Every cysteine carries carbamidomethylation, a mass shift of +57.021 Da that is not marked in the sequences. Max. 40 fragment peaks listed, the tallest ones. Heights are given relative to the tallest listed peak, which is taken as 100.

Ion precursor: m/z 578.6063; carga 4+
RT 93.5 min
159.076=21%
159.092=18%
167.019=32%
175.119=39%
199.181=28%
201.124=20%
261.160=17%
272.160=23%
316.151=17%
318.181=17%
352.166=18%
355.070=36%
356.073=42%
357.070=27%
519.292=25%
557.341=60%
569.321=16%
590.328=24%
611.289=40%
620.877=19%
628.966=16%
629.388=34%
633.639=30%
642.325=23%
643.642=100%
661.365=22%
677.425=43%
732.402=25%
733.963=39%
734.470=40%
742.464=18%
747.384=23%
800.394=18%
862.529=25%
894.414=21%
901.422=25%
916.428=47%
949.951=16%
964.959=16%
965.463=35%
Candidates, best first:
  VALHALTRPPALLLLAAASSGLR 90%
Molecular formula: C105H183N31O27
Precursor mass error: +2.6 ppm
Share of listed intensity explained: 26%
Cleavages seen: 9 of 22
Protein's organism: Homo sapiens
Annotation: 677.425: b13(2+); 734.470: b14(2+)+i; 733.963: b14(2+); 175.119: y1; 862.529: b8; 519.292: y5; 732.402: y8; 590.328: y6; 661.365: y7; 620.877: b12(2+)

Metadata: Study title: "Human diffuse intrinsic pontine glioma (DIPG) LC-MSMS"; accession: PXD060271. Taxonomy: Homo sapiens. Recorded for this sample: material: cells; extract: anti-Flag immunoprecipitation. Peptides were produced with trypsin as the protease. Acquisition: HCD on Q Exactive HF.